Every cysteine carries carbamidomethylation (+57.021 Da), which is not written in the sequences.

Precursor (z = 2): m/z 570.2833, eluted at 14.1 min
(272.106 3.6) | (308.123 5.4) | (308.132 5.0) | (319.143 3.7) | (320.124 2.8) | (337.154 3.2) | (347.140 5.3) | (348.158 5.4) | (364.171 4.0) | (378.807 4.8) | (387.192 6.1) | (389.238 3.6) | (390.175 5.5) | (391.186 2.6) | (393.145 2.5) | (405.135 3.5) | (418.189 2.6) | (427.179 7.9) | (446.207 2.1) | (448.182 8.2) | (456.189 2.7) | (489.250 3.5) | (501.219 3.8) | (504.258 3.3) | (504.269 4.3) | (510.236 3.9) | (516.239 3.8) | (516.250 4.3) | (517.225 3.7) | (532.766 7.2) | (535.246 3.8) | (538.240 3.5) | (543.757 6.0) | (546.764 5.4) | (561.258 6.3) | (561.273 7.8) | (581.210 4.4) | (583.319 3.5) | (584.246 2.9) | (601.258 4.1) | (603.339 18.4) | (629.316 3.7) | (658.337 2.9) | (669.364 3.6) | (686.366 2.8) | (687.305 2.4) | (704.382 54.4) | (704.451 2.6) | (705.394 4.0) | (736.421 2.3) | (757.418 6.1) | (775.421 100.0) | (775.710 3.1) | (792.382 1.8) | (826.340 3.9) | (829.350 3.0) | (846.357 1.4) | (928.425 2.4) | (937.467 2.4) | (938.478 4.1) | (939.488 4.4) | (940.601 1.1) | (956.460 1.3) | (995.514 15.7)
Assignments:
- y3, 389.24
- y4, 504.27
- y5, 603.34
- y6, 704.38
- y7, 775.42
- y8, 938.48
- y9, 995.51
- y6-H2O, 686.37
- y7-H2O, 757.42
- y9-H2O++, 489.25
- y10-H2O++, 532.77
- b4-H2O, 347.14
- parent-H2O++, 561.27
- int SGY, 308.12
- int ATVD, 387.19
- y8 isotope, 939.49
Leading candidate: GSGYATVDEIK
Confidence: almost certain
Other candidates: none in contention
Chemical formula: C49H78N12O19
Error: +1.3 ppm
Bond coverage: 7 of 10
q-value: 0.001
Measured neutral mass: 1138.552 Da
Specificity: one end was not made by the enzyme
Order not fixed by the main ion series: G1-S2, E9-K11

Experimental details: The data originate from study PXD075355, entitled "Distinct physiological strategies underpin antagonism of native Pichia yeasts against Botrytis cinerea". The study covers Pichia kudriavzevii and Pichia kluyveri. Recorded for this sample: material: cells from culture; treatment: mono-culture. The protein sample was treated with trypsin for digestion. Mass spectrometer: timsTOF Pro.